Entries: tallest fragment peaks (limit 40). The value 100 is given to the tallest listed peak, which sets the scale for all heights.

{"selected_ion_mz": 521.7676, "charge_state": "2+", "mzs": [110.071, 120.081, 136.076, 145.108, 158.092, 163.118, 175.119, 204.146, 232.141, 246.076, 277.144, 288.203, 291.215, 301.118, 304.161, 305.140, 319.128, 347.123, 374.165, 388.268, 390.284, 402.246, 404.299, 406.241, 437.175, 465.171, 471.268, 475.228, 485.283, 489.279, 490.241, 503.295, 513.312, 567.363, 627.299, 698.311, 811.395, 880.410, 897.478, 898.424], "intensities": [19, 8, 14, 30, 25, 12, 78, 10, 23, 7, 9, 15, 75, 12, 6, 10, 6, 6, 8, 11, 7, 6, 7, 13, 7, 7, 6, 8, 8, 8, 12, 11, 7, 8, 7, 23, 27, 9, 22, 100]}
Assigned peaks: 136.076 -> immonium Y; 145.108 -> whole tag; 158.092 -> y1-NH3; 175.119 -> y1; 204.146 -> a1; 232.141 -> b1; 304.161 -> y2; 374.165 -> y3-NH3; 402.246 -> b3; 471.268 -> b4-H2O; 489.279 -> b4; 698.311 -> y6; 811.395 -> y7
What it could be:
1. [+144.1021]-SLGSYSER - almost certain
Calculated mass: 1041.5213 Da
Mass error: -0.6 ppm
Bond coverage: 6 of 7
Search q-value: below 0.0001
Organism: Mus musculus
Precursor neutral mass: 1041.521 Da
Residues the ladder does not order: Y5-S6

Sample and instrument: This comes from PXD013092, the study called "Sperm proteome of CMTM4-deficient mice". The sample derives from Mus musculus. Enzyme: trypsin. MS instrument: Q Exactive.